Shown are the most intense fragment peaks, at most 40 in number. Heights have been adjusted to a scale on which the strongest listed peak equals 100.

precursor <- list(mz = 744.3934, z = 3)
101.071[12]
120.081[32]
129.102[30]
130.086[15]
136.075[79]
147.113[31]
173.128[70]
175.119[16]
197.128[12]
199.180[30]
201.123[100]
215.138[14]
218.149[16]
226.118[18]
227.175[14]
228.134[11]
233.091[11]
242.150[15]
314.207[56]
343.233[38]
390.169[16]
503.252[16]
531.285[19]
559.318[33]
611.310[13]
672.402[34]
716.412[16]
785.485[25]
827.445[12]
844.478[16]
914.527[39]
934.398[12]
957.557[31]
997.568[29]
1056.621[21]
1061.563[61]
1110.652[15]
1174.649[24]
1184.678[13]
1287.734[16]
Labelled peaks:
ion	m/z
y1	147.113
y3	343.233
y6	716.412
y8	957.557
y9	1056.621
y10	1184.678
b8	934.398
y1-H2O	129.102
y1-NH3	130.086
y7-NH3	827.445
Imm-Q	101.071
Imm-Y	136.075
Candidate: YN(deam)NQGWGLLQVLQNMKPVK
ID confidence: 0.65
Also possible: YNN(deam)QGWGLLQVLQNMKPVK (0.20); YNNQ(deam)GWGLLQVLQNMKPVK (0.05)

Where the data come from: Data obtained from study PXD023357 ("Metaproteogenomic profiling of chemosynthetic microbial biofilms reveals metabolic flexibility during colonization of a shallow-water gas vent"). Recorded for this sample: organism: microbial mat metagenome (Epsilon- and Gammaproteobacteria); material: filamentous microbial biofilm; setting: shallow-water marine gas vent, about 3 m depth; extract: total protein, Laemmli buffer and urea, in-gel trypsin digest; method: label-free nanoLC-MS/MS, C18, Q Exactive HF, data-dependent acquisition. Digestion of the proteins employed trypsin.